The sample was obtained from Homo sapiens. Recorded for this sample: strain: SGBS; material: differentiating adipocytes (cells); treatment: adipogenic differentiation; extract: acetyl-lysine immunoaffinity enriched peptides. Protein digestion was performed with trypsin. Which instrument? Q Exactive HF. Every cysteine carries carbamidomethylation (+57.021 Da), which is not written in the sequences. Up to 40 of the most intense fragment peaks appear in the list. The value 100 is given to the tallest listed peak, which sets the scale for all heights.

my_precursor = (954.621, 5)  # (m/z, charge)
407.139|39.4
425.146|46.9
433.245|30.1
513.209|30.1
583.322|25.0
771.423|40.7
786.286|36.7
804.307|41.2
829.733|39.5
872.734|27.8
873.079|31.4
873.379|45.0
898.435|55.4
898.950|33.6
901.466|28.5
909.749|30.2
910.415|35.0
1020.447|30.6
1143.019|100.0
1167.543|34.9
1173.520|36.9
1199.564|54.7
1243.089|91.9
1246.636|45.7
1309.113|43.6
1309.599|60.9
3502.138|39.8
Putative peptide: YTCMFTYASQGGTNEQWQMSLGTSEDHQHFTCTIWRPQGK (confidence 60%)
Neutral mass: 4768.069 Da
Annotation: y19++ (1143.019), y21++ (1243.089), y14++ (898.435), y20++ (1199.564), b3 (425.146), y10 (1246.636), b6 (804.307), y6 (771.423), b3-H2O (407.139), b6-H2O (786.286), y22+++ (872.734)